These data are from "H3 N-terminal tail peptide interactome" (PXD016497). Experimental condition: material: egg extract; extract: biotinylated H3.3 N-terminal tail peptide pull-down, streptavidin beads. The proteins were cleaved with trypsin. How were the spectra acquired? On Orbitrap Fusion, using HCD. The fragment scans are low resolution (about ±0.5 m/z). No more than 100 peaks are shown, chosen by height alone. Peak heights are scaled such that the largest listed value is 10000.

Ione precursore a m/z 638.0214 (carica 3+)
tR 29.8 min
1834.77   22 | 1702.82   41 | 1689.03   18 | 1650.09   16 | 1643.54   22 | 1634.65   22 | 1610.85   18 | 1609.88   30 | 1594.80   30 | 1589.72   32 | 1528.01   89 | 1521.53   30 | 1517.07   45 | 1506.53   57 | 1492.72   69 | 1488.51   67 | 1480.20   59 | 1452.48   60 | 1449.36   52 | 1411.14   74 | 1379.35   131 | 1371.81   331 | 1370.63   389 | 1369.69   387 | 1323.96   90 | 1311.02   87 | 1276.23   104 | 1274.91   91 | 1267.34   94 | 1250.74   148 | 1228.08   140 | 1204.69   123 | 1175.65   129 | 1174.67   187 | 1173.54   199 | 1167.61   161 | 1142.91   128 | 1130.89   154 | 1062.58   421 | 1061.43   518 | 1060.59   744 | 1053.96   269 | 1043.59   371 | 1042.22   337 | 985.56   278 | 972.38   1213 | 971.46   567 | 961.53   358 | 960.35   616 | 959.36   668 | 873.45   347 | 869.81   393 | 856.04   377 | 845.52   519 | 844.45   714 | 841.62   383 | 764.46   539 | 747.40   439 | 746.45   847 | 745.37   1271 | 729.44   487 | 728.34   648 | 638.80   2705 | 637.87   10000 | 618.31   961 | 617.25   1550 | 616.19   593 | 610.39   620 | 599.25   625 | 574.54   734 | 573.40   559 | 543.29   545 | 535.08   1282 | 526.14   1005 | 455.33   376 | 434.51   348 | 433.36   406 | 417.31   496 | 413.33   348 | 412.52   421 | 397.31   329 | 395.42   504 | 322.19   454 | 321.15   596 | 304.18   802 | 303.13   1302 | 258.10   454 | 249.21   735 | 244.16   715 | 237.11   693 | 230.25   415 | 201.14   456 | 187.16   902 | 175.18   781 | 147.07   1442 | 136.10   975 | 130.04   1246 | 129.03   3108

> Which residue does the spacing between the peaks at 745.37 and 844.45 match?
Gap: 99.08 | Match: valine (V) | Residue mass: 99.07

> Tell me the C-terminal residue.
R, arginine.

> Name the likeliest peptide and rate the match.
* KTGQKPVLTDVQAELER	almost certain, 99%

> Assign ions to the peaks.
175.18 is y(1), 230.25 is b(2), 321.15 is b(6)^2, 397.31 is b(4)-18, 417.31 is y(3), 535.08 is b(10)^2, 543.29 is b(5), 599.25 is y(5)-18, 617.25 is y(5), 728.34 is y(6)-17, 745.37 is y(6), 844.45 is y(7), 869.81 is b(16)^2, 959.36 is y(8), 1060.59 is y(9), 1061.43 is y(9) 13C, 1167.61 is b(11), 1173.54 is y(10), 1369.69 is y(12), 1370.63 is y(12) 13C

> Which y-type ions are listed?
y1, y3, y5, y6, y7, y8, y9, y10 and y12.